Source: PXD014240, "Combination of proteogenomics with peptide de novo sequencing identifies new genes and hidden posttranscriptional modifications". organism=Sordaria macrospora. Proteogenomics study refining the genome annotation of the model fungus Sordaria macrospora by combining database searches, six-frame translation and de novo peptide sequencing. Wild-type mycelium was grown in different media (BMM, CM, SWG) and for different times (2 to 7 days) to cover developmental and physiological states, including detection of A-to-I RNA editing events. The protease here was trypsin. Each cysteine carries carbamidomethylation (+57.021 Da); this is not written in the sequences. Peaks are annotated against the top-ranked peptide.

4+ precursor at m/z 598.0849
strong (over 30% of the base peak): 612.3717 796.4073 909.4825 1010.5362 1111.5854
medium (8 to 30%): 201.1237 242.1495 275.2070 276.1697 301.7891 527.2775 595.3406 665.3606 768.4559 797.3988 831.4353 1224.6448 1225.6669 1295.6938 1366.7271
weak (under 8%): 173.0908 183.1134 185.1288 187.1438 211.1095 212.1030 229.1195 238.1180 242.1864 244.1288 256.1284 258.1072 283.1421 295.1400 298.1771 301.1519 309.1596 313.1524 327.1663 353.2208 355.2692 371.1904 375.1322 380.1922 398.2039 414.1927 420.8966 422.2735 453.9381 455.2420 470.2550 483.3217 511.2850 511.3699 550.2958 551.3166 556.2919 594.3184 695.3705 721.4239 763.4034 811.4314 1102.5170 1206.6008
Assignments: 275.21 is y2 +KK; 422.27 is y3 +F; 551.32 is y4 +E; 665.36 is y5 +N; 796.41 is y6 +M; 909.48 is y7 +L; 455.24 is y7++; 1010.54 is y8 +T; 1111.59 is y9 +T; 556.29 is y9++; 1224.64 is y10 +L; 1295.69 is y11 +A; 1366.73 is y12 +A; 811.43 is y15++ +PGT; 242.19 is b2 +LK; 355.27 is b3 +I; 483.32 is b4 +Q; 612.37 is b5 +E; 768.46 is b7 +VG; 831.44 is y16-NH3++; 595.34 is b5-NH3; 298.18 is b5-NH3++; 173.09 is int TA; 185.13 is int AL; 201.12 is int EV-CO; 212.10 is int GPG; 229.12 is int EV; 238.12 is int PGT-H2O; 242.15 is int IQ; 244.13 is int TAA; 256.13 is int PGT; 258.11 is int QE; 276.17 is int FK; 301.15 is int GTAA; 327.17 is int PGTA; 371.19 is int IQE; 375.13 is int MNE; 398.20 is int PGTAA; 511.29 is int PGTAAL
Peptide: LKIQEVGPGTAALTTLMNEFKK [99%]
Modified residues: none
Explained intensity: 79%
Residues whose order the peaks leave open: L1-K2, V6-G7, P8-T10